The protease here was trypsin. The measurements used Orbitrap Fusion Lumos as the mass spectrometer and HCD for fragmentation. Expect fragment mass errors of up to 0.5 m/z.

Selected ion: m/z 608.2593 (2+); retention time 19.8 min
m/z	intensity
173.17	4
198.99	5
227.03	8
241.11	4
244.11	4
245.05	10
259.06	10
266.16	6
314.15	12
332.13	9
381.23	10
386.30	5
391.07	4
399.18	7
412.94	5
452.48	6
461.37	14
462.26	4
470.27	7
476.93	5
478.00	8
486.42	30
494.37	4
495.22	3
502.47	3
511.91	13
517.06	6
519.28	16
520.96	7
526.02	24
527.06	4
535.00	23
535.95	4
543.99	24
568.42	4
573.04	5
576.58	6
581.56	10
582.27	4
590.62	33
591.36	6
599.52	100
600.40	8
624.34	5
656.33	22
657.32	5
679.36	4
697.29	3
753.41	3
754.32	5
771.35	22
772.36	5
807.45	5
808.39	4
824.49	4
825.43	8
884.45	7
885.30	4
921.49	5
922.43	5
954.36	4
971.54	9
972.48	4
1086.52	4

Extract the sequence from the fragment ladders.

Precursor at m/z 608.2593 and 2+, hence neutral mass 1214.504 Da.

y series from the C-terminal end, starting value H2O + H+ (19.018):
y 391.07: +372.05 = a mass that would fit W + W
y 519.28: +128.21 = K/Q
y 656.33: +137.05 = H
y 771.35: +115.02 = D
y 884.45: +113.10 = L/I
y 971.54: +87.09 = S
y 1086.52: +114.98 = D
The gap from the last y ion to the whole peptide (MH+) is 128.99, which corresponds to E

Stepping through the b ions from the N-terminus, beginning from a proton (1.007):
b2 245.05: +244.04 = possibly D + E, or F + P, or L/I + M, or M(+15.99) + P (order not shown)
b3 332.13: +87.08 = S
b 697.29: +365.16 = a gap that this step does not resolve
b 825.43: +128.14 = K/Q
From the last b ion up to MH+ less water: 372.07 = a mass that would fit W + W

These singly charged ions give only part of the sequence: EDSLDH(K/Q)(372.05 Da). L = Leu or Ile.

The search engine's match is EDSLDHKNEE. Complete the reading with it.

The gap of 372.05 is NEE, calculated 372.128.
Total: 1214.505 Da calculated, 1214.504 Da from the precursor.

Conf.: 99%
Annotated peaks: precursor-H2O^2 = 599.52; y8^2 = 486.42; y9^2 = 543.99; b9^2 or y9-H2O^2 = 535.00; y5 = 656.33; y6 = 771.35; y4 = 519.28; b8-H2O^2 = 461.37; b3-H2O = 314.15; y2-H2O = 259.06; b2 = 245.05; b3 = 332.13; y8 = 971.54; b2-H2O = 227.03; b7 = 825.43; y7 = 884.45; b7-H2O = 807.45; y6 13C = 772.36; y5 13C = 657.32; b8-H2O = 921.49; y6-NH3 = 754.32; y6^2 = 386.30; b6-H2O = 679.36; y9 = 1086.52; y8-NH3 = 954.36; y3 = 391.07; y7 13C = 885.30; y8 13C = 972.48; b6 = 697.29; y6-H2O = 753.41